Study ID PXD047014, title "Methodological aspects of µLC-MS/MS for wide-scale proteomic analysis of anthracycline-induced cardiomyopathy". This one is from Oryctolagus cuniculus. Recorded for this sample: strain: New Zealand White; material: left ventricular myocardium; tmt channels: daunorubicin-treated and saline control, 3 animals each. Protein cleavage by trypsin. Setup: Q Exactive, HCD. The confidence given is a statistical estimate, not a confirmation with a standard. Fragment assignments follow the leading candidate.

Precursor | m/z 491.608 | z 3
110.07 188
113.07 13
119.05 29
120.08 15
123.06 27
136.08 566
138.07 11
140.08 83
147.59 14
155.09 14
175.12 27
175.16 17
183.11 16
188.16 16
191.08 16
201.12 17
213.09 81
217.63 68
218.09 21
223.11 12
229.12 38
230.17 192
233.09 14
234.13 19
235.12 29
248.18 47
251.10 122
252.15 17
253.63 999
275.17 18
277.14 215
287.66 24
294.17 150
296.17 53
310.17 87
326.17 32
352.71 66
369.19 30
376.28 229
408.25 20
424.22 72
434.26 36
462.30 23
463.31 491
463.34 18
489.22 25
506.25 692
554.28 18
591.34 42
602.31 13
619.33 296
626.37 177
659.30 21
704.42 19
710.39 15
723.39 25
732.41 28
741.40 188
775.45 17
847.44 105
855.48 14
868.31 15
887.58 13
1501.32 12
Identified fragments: 110.07 H immonium, 136.08 Y immonium, 147.59 b2++, 201.12 internal-DL-CO, 213.09 internal-PD, 223.11 internal-YS-CO, 229.12 internal-DL, 230.17 cleaved tag, 233.09 internal-YS-H2O, 251.10 internal-YS, 253.63 b4++, 277.14 b2-NH3+, 294.17 b2+, 310.17 b5++, 326.17 internal-PDL, 369.19 internal-RPD, 376.28 y1+, 424.22 b7++, 463.31 y2+, 489.22 b4-NH3+, 506.25 b4+, 554.28 internal-PDLID, 591.34 a5+, 602.31 b5-NH3+, 619.33 b5+, 626.37 y3+, 704.42 a6+, 723.39 y4-H2O+, 732.41 b6+, 741.40 y4+, 847.44 b7+
Proposed peptide: HRPDLIDYSK(tmt) - confident
Matched intensity: 86% | Bonds covered: 7 of 9 | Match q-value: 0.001 | Protein: F-actin cross-linking protein (ACTN2, G1TEM1) | Protein's organism: Oryctolagus cuniculus | Observed mass: 1471.802 Da | Residues the ladder does not order: H1-R2, P3-D4